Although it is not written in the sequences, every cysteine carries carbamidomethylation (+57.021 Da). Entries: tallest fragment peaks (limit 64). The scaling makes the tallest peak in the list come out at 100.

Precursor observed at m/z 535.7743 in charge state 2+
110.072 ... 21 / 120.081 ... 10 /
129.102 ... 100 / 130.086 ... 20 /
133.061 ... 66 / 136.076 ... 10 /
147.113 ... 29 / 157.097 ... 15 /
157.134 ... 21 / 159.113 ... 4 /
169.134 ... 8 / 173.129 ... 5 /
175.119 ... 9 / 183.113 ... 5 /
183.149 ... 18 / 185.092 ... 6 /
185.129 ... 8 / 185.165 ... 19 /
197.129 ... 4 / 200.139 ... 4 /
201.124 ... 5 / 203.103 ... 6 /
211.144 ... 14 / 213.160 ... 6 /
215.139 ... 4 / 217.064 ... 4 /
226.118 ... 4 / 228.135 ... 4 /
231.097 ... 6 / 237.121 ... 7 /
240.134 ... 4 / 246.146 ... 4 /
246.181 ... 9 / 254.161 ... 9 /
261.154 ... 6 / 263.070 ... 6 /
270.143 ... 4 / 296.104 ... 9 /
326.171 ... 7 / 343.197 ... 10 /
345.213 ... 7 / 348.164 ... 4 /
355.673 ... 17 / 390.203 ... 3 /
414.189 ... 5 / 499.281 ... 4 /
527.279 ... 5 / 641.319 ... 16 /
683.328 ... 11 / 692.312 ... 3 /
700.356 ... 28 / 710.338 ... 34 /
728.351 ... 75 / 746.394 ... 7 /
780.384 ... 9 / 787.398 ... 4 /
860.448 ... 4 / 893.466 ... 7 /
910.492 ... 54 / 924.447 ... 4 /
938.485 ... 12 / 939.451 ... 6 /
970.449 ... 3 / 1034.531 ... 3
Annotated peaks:
ion	m/z
y1 +N	133.06
y2 +L	246.15
y3 +P	343.20
b2 +RP	254.16
b3 +C	414.19
b4 +L	527.28
b5 +N	641.32
b6 +S	728.35
b8 +PL	938.49
y2-H2O	228.14
y3-NH3	326.17
b6-H2O	710.34
b6-H2O 2+	355.67
a4	499.28
a6	700.36
a8	910.49
ID: RPCLNSPLN (50%) / RPCINSPLN (50%)

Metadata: The study covers Spodoptera frugiperda and Trichoplusia ni. Sample conditions: strain: Sf21; material: cells; extract: tryptic peptides, high pH reversed-phase prefractionated; method: MaxQuant Andromeda peak list, HCD FTMS. Digested with trypsin. Fragment m/z values are singly charged equivalents where a charge could be assigned, and as recorded otherwise.